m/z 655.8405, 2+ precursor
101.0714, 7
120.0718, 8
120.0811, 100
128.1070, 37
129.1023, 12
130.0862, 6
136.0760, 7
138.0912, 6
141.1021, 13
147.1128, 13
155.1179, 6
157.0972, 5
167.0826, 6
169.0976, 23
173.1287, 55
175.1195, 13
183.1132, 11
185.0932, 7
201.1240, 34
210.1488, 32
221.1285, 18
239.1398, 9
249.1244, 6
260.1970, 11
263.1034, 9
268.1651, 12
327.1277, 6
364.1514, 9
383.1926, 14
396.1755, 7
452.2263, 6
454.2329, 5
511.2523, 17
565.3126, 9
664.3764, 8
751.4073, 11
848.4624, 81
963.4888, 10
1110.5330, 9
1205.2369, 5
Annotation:
175.12 → y1 +R
452.23 → y3 +NY
565.31 → y4 +I
664.38 → y5 +V
751.41 → y6 +S
848.46 → y7 +P
963.49 → y8 +D
201.12 → b2 +VT
183.11 → b2-H2O
173.13 → a2
157.10 → internal PS-CO
167.08 → internal PS-H2O
185.09 → internal PS
221.13 → internal TF-CO
249.12 → internal TF
263.10 → internal FD
364.15 → internal TFD
120.08 → Imm-F
136.08 → Imm-Y
Call: VTFDPSVINYR
Match confidence: 0.99
PTMs: none
Molecular formula: C60H91N15O18
Monoisotopic mass: 1309.6667 Da
Mass error: -0.2 ppm
Share of listed intensity explained: 61%
Cleavages seen: 8 of 10
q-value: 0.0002
Taxon: Cupriavidus necator

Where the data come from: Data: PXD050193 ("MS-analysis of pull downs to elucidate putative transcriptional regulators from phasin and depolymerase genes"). Organism: Cupriavidus necator H16. Sample details: strain: Re2058/pCB113 (derived from H16); material: promoter pull-down eluate from crude protein extract; medium: mineral salts medium with canola oil and urea; treatment: promoter DNA pull-down. Protease for the digest: trypsin. The mass spectrometer was Q Exactive HF. Note that fragments of known charge are reported as if singly charged.